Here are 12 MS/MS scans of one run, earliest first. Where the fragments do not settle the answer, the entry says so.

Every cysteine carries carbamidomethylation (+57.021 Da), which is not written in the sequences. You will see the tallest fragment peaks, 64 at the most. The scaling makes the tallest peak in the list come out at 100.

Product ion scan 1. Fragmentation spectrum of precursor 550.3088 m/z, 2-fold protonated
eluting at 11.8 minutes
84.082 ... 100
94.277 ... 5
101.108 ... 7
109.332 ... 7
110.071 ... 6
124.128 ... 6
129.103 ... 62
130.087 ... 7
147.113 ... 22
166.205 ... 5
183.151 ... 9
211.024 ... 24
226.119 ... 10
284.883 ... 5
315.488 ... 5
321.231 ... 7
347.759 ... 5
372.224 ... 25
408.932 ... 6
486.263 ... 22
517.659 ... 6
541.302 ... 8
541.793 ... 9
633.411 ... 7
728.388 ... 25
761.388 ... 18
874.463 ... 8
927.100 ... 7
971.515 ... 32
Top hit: KPINTSSPQK 95%
Mods: none | Formula: C47H82N14O16 | Error: -0.3 ppm | Cleavages seen: 5 of 9
Ions assigned: Imm-K-NH3 = 84.082, a1 = 101.108, y1-H2O = 129.103, y1-NH3 = 130.087, y1 = 147.113, int PQ = 226.119, b3-H2O = 321.231, y3 = 372.224, y9²⁺ = 486.263, prec-H2O²⁺ = 541.302, prec-NH3²⁺ = 541.793, b7 = 728.388, y7 = 761.388, y8 = 874.463, y9 = 971.515

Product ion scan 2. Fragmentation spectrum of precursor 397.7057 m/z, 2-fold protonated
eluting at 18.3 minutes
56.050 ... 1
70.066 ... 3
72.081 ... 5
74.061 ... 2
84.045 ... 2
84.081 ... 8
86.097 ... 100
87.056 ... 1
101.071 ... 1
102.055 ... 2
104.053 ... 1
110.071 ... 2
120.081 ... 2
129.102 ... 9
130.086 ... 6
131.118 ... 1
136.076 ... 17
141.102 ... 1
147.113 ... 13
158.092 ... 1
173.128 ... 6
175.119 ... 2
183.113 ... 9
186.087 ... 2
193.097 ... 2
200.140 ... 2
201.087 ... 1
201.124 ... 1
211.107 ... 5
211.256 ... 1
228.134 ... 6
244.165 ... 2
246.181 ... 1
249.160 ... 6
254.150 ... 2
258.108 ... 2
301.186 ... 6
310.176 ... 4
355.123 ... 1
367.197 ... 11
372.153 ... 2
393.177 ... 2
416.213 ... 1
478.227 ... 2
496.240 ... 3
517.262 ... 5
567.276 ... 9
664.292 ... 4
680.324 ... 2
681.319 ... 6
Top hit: LNAEGYK 95%
Mods: none | Formula: C35H55N9O12 | Error: -0.2 ppm | Cleavages seen: 6 of 6
Ions assigned: Imm-E-H2O = 84.045, Imm-K-NH3 = 84.081, Imm-L/I = 86.097, Imm-N = 87.056, Imm-E = 102.055, y1-H2O = 129.102, y1-NH3 = 130.086, Imm-Y = 136.076, y1 = 147.113, int NA-CO = 158.092, int NA = 186.087, a2 = 200.140, int AE = 201.087, b2-NH3 = 211.107, b2 = 228.134, int AEG = 258.108, y2 = 310.176, y3 = 367.197, int NAEG = 372.153, y4-H2O = 478.227, y4 = 496.240, y5 = 567.276, y6-NH3 = 664.292, y6 = 681.319

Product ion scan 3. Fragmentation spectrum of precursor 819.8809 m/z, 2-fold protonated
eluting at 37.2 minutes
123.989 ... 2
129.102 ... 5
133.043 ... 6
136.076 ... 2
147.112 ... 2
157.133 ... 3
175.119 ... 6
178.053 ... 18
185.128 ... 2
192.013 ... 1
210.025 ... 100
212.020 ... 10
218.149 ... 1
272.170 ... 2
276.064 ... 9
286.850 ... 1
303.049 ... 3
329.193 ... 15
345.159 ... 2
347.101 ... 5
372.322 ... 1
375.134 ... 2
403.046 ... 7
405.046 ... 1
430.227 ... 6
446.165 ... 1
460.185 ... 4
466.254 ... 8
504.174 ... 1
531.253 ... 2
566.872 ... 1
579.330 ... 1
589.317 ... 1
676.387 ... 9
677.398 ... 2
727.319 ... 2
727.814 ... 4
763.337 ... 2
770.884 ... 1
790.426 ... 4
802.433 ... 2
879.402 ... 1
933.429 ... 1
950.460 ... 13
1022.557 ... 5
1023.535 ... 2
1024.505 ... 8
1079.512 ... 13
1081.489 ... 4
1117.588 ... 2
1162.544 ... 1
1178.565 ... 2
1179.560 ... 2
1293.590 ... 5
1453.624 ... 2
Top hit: unassigned
A peptide near this m/z would explain some peaks: IACDVECNPLHGPR, charge 2, m/z 819.38; its peaks: y1 = 175.119, b2 = 185.128, y2 = 272.170, y3 = 329.193, b3 = 345.159, b4 = 460.185, y4 = 466.254, y6 = 676.387, y7 = 790.426, y8 = 950.460, y9 = 1079.512, y12 = 1453.624

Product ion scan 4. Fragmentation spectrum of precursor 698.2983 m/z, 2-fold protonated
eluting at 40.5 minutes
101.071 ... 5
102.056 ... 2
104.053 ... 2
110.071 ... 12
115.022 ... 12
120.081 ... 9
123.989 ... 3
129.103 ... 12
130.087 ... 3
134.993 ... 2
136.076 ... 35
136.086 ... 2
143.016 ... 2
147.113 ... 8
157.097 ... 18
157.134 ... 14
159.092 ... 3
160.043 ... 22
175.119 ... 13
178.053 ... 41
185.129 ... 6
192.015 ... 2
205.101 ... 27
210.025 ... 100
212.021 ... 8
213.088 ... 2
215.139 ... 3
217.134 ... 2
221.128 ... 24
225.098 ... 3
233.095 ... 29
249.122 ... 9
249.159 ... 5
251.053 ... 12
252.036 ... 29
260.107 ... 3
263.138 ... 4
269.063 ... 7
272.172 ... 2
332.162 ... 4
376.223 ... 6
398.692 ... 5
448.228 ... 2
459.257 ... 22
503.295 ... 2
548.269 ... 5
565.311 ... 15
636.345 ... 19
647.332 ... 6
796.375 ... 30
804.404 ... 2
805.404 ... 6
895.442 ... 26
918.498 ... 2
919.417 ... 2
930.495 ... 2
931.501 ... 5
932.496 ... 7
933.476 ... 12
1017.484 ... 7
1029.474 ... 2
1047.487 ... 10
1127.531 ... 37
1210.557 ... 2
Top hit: unidentified

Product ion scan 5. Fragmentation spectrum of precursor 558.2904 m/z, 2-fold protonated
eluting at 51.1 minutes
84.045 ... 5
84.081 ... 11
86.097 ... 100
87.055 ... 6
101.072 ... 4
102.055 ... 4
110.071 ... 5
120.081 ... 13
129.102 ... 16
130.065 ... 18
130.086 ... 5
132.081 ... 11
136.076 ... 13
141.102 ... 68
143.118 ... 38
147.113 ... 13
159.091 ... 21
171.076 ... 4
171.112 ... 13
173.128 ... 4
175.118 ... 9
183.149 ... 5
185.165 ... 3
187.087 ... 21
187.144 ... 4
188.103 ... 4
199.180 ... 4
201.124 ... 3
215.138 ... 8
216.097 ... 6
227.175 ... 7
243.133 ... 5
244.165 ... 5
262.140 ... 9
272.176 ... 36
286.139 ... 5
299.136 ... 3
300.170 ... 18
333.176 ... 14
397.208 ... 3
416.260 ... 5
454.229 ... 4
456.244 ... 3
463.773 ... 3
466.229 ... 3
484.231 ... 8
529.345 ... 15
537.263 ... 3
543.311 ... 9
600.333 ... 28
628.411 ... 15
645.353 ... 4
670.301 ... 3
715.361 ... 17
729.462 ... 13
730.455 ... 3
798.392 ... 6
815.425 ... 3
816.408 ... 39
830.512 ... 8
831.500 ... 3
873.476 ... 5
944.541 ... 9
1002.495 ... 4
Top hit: not identified

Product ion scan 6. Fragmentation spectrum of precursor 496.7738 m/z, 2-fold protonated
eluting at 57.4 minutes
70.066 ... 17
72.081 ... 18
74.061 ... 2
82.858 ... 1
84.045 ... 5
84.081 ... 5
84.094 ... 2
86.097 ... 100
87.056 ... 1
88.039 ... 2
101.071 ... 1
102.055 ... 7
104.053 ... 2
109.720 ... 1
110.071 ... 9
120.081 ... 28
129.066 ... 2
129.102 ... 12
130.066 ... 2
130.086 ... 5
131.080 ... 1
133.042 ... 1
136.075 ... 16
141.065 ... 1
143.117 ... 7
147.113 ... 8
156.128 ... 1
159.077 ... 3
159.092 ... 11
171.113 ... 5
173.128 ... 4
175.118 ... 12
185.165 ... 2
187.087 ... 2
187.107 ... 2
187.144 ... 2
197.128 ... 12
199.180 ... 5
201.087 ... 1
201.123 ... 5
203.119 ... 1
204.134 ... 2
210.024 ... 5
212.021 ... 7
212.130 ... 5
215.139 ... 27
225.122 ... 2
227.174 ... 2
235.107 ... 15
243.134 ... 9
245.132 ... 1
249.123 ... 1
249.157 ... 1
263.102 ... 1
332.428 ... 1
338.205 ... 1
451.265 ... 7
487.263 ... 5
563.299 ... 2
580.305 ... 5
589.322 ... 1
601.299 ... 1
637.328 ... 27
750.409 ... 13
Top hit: ELLGEYIR 85%
Mods: none | Formula: C45H73N11O14 | Error: -0.8 ppm | Cleavages seen: 5 of 7
Ions assigned: Imm-E-H2O = 84.045, Imm-L/I = 86.097, a1 = 102.055, Imm-Y = 136.075, int LG-CO = 143.117, int LG = 171.113, y1 = 175.118, int LL-CO = 199.180, a2 = 215.139, b2-H2O = 225.122, int LL = 227.174, b2 = 243.134, b3-H2O = 338.205, y3 = 451.265, y4 = 580.305, y5 = 637.328, y6 = 750.409

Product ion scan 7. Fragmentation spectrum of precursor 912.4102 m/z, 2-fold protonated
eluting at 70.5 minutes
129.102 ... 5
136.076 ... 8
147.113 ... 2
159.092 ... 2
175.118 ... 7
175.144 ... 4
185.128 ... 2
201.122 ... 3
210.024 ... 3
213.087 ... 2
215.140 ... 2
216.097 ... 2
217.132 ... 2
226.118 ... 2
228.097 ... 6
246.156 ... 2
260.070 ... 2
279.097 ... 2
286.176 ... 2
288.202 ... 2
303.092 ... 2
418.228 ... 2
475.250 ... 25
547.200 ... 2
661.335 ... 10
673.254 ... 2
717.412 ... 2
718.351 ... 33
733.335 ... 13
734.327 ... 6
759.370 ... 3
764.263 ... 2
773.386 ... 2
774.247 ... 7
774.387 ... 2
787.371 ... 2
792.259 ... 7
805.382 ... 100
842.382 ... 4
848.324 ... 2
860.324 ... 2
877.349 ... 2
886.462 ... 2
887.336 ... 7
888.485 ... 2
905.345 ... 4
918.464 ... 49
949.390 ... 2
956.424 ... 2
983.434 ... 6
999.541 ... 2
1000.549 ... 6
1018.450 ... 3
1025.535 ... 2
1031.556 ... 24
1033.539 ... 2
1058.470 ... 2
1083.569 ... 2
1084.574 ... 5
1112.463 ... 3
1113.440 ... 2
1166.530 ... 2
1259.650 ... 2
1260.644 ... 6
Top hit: unknown

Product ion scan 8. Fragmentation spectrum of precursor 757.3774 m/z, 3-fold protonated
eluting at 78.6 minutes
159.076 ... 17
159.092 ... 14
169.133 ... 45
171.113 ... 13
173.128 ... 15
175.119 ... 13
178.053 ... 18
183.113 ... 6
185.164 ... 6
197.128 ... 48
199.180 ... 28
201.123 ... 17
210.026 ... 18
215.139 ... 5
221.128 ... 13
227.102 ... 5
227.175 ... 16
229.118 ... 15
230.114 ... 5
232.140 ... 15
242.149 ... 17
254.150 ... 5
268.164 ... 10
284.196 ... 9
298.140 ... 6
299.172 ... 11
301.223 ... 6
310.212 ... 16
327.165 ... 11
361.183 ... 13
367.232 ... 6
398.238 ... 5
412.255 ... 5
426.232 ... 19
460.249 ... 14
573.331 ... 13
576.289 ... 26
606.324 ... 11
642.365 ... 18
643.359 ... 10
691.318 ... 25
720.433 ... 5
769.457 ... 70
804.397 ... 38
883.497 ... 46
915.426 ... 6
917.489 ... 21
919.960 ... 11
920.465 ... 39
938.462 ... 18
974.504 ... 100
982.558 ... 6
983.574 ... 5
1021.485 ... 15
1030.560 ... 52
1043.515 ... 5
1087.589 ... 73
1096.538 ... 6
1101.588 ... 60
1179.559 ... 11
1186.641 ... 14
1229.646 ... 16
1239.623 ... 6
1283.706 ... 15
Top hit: not identified

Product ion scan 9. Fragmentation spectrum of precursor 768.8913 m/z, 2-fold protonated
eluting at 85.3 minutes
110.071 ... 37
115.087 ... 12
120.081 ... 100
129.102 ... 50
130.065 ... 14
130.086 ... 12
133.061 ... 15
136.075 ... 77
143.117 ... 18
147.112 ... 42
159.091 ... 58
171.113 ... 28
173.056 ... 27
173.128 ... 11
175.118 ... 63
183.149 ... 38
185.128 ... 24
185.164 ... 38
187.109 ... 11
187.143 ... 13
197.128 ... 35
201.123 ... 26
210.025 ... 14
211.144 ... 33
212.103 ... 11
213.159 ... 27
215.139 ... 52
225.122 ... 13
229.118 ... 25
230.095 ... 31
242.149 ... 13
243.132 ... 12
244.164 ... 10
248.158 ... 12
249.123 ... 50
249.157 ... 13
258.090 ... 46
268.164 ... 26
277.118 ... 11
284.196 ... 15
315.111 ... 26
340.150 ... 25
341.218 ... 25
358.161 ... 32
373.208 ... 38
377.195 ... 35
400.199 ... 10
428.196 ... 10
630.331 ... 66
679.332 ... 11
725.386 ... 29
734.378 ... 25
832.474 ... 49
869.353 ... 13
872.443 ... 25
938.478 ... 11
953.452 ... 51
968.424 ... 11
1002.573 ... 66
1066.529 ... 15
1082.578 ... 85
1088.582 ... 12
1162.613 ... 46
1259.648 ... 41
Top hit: ELDLITDDNLFTK 85%
Mods: none | Formula: C68H109N15O25 | Error: -2.5 ppm | Cleavages seen: 6 of 12
Ions assigned: Imm-F = 120.081, y1-H2O = 129.102, y1-NH3 = 130.086, y1 = 147.112, a2 = 215.139, b2-H2O = 225.122, b2 = 243.132, y2 = 248.158, b3-H2O = 340.150, b3 = 358.161, y8 = 953.452, y9 = 1066.529, y10-NH3 = 1162.613

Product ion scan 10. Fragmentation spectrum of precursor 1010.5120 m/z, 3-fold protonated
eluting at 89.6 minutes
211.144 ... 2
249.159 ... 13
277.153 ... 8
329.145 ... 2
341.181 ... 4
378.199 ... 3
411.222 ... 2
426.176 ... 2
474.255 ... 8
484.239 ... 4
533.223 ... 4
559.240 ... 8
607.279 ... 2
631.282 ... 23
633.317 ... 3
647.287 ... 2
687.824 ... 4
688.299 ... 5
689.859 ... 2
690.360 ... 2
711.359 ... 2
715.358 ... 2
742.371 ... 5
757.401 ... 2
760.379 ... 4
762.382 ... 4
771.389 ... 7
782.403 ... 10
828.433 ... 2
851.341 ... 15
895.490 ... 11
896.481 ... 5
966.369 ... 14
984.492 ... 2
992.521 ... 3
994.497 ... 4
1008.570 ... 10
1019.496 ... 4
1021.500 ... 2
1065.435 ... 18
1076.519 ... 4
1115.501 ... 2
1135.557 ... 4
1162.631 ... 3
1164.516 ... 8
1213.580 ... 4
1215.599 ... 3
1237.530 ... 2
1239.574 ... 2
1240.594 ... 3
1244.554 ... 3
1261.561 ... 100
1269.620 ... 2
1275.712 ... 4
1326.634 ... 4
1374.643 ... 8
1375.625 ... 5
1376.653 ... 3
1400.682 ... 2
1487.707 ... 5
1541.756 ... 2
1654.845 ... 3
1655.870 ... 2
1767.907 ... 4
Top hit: not identified

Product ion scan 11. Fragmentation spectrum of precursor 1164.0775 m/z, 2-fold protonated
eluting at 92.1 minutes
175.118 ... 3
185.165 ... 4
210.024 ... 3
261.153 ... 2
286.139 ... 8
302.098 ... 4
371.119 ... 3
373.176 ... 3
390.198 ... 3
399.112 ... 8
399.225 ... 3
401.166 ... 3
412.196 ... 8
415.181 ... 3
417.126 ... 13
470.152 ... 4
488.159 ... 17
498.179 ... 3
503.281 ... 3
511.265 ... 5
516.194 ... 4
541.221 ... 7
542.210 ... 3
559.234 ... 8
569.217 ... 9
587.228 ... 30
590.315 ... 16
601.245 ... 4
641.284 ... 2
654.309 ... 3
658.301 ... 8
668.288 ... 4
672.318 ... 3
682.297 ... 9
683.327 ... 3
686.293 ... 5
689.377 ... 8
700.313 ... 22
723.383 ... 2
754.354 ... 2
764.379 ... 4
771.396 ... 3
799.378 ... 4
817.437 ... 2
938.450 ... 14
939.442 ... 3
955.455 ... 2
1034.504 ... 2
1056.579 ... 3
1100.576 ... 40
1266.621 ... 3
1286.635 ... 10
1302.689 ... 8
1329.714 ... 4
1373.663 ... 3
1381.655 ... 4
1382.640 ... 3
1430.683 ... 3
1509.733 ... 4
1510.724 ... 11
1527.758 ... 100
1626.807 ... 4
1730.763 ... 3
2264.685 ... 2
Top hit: no peptide assigned

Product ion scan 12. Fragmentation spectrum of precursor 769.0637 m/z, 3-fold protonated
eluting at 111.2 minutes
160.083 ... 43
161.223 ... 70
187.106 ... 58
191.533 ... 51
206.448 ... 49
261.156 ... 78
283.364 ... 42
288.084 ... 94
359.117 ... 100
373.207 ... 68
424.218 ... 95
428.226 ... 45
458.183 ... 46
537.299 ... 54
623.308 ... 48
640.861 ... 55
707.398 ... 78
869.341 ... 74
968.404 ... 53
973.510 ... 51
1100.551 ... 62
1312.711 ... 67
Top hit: DGDAVTSIAYVIETYGIIYNK 90%
Mods: none | Formula: C105H161N23O35 | Error: +7.2 ppm | Cleavages seen: 9 of 20
Ions assigned: y2 = 261.156, b3 = 288.084, b4 = 359.117, int TSIA = 373.207, y3 = 424.218, b5 = 458.183, y4 = 537.299, y6 = 707.398, y9 = 1100.551, y11 = 1312.711

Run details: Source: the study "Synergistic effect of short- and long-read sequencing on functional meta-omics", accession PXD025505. Recorded for this sample: organism: human gut metagenome; material: feces; clinical group: healthy; extract: protein fraction from sequential DNA/RNA/protein extraction, in-gel tryptic digest. The sample was digested using trypsin. MS/MS acquired on Q Exactive HF.